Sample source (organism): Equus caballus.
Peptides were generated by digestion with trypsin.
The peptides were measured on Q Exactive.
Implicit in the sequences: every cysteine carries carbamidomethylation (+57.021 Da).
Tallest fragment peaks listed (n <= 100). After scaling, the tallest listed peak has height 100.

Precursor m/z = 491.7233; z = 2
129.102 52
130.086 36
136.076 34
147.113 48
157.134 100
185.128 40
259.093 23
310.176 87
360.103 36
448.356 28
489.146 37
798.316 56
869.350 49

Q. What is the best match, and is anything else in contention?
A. LADDEEYK, firm, 99%

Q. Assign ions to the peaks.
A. 147.113 (y1), 310.176 (y2), 798.316 (y6), 869.350 (y7), 185.128 (b2), 129.102 (y1-H2O), 130.086 (y1-NH3), 157.134 (a2), 259.093 (int. EE), 360.103 (int. DDE), 489.146 (int. DDEE), 136.076 (imm Y)

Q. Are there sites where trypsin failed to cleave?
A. There are none.

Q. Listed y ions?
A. y1, y2, y6 and y7.

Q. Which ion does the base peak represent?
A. m/z 157.134 = a2; the first 2 residues (LA), charge 1+, minus CO.

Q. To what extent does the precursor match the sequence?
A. With a calculated m/z of 491.7218, the error comes to +3.0 ppm.